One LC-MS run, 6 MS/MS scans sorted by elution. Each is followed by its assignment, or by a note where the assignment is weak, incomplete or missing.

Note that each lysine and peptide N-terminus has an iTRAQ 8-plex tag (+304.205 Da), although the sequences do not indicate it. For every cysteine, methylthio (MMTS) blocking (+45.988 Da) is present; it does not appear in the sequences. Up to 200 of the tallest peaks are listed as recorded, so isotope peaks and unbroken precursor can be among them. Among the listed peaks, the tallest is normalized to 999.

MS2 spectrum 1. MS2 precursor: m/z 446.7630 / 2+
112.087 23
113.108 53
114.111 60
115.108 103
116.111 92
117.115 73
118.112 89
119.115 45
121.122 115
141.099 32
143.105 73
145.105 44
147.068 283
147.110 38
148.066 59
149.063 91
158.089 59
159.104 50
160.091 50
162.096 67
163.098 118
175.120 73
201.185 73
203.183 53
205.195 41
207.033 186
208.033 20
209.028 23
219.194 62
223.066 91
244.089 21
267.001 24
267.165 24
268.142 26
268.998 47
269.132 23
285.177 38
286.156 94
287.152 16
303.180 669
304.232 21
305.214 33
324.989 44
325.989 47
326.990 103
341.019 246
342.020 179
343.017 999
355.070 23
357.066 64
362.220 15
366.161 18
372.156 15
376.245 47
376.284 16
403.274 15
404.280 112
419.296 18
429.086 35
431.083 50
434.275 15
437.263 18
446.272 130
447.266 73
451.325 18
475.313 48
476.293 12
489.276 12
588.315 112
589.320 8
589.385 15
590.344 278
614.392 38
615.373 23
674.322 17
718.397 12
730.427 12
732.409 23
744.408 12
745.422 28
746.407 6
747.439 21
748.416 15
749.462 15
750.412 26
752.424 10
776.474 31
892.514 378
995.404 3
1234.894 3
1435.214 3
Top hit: not identified
Neutral mass: 891.511 Da

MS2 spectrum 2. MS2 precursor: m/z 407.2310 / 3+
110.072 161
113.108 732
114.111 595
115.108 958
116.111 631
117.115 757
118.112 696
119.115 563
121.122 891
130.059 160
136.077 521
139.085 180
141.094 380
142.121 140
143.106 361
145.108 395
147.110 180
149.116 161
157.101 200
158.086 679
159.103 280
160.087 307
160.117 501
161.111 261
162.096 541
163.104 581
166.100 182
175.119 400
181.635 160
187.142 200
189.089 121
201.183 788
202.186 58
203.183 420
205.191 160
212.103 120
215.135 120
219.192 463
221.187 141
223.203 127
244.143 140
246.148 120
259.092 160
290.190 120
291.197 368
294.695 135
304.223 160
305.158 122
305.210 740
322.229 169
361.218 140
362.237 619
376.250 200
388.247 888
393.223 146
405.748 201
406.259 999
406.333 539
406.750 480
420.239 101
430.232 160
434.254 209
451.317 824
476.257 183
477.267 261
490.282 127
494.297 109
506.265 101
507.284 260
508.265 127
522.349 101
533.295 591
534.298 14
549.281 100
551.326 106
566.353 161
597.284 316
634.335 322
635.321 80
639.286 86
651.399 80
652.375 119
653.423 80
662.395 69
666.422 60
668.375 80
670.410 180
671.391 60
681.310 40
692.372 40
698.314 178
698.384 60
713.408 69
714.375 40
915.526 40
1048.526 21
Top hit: unassigned
Neutral mass: 1218.671 Da

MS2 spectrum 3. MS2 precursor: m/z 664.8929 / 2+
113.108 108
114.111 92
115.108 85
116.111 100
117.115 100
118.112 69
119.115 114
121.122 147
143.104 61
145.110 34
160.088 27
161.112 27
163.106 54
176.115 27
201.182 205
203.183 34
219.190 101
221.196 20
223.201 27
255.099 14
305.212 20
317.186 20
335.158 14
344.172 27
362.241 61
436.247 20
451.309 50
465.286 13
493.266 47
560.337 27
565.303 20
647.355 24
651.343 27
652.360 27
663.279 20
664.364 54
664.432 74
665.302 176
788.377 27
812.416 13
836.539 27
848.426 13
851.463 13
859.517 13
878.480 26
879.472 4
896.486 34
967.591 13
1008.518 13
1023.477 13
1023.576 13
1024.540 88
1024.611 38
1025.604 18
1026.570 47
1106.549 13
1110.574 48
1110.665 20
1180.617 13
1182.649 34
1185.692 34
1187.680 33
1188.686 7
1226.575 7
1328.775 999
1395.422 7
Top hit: GMGTVQK - 30%; alternatively MGGTQVK - 15%; alternatively other - 55%
The evidence is split between these peptides.
Neutral mass: 1327.771 Da
Peak identities, taking the likeliest candidate: 113.108 [tag reporter], 114.111 [tag reporter], 115.108 [tag reporter], 116.111 [tag reporter], 117.115 [tag reporter], 118.112 [tag reporter], 119.115 [tag reporter], 121.122 [tag reporter], 305.212 [tag ion], 451.309 [y1], 465.286 [a2], 493.266 [b2], 651.343 [b4], 878.480 [b6], 1328.775 [precursor]

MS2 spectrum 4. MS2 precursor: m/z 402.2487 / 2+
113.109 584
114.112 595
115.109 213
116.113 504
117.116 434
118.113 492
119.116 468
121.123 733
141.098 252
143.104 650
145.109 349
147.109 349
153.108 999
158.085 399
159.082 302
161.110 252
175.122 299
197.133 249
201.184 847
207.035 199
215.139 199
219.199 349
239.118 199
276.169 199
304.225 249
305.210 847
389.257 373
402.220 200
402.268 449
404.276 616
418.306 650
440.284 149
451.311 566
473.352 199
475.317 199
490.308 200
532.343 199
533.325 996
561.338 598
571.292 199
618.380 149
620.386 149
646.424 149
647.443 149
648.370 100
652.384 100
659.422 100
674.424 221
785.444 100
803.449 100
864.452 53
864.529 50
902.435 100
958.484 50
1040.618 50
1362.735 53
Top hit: no peptide assigned
Neutral mass: 802.483 Da

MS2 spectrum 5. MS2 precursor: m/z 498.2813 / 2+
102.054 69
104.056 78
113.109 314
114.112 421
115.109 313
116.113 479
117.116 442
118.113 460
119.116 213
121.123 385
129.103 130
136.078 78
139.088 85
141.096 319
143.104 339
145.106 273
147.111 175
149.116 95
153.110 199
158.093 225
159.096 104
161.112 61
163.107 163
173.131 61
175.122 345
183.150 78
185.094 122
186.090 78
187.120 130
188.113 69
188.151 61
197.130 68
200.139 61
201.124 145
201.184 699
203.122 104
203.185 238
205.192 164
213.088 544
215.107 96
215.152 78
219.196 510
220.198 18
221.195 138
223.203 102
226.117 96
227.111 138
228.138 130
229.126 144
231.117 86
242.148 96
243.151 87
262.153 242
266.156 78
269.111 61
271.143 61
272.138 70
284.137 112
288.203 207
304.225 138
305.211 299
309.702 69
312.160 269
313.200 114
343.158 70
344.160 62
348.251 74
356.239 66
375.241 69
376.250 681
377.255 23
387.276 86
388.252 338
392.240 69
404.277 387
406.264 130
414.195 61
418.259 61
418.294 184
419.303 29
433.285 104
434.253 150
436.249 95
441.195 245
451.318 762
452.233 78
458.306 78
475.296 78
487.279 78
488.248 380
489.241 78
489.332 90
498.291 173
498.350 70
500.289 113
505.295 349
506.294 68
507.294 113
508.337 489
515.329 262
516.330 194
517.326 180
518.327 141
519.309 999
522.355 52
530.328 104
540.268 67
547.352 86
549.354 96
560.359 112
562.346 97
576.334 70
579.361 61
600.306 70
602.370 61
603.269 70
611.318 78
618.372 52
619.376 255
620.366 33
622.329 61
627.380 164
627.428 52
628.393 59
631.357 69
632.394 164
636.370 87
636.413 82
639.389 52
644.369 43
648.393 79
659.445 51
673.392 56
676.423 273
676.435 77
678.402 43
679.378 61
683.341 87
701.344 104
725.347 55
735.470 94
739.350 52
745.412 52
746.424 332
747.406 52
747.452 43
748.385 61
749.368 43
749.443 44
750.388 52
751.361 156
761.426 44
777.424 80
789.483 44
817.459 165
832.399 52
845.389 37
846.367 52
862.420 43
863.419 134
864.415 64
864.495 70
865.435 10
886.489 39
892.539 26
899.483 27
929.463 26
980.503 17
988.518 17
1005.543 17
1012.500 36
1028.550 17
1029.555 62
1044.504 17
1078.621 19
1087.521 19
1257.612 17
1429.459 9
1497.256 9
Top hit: no confident match
Neutral mass: 994.548 Da

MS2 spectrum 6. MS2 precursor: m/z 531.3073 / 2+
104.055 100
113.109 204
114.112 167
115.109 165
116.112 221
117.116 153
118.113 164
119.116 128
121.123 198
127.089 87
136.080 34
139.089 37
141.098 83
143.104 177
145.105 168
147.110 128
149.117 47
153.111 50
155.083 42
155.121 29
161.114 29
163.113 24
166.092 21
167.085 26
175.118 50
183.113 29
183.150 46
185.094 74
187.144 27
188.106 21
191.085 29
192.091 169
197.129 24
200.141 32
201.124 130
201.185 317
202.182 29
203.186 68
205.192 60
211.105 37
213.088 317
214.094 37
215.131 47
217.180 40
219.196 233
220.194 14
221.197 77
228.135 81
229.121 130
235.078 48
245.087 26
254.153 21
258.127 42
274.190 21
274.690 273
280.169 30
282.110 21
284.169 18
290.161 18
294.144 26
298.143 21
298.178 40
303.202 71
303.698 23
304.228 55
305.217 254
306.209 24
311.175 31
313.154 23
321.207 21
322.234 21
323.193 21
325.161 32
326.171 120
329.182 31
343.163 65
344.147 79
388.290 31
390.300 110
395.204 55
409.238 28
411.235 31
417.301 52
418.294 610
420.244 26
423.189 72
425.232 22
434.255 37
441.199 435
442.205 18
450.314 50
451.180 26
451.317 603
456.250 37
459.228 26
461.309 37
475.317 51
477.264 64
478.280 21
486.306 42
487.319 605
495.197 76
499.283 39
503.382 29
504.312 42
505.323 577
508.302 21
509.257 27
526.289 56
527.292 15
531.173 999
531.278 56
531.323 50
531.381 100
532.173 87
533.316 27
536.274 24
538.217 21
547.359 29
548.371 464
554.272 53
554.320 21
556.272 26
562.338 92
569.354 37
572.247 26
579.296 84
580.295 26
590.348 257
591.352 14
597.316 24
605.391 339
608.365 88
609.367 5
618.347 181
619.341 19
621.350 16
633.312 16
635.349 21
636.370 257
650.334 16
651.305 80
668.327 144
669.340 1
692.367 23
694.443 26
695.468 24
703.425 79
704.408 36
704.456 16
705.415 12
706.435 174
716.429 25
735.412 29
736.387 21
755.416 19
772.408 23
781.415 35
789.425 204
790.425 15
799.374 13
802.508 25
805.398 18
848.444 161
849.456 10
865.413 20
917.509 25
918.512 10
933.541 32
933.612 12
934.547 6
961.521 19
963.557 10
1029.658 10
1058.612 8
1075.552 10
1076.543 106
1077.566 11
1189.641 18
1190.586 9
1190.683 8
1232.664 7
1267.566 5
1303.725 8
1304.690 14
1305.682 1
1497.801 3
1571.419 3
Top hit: no confident match
Neutral mass: 1060.600 Da

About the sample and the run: In terms of species, the sample is from Homo sapiens. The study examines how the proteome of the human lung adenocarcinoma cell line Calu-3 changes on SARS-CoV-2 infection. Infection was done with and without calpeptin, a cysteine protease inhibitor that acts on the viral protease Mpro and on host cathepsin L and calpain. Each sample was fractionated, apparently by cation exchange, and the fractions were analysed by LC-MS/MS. Sample conditions: strain: Calu-3; material: cells. Proteolysis was carried out with trypsin. Acquisition was done on TripleTOF 5600.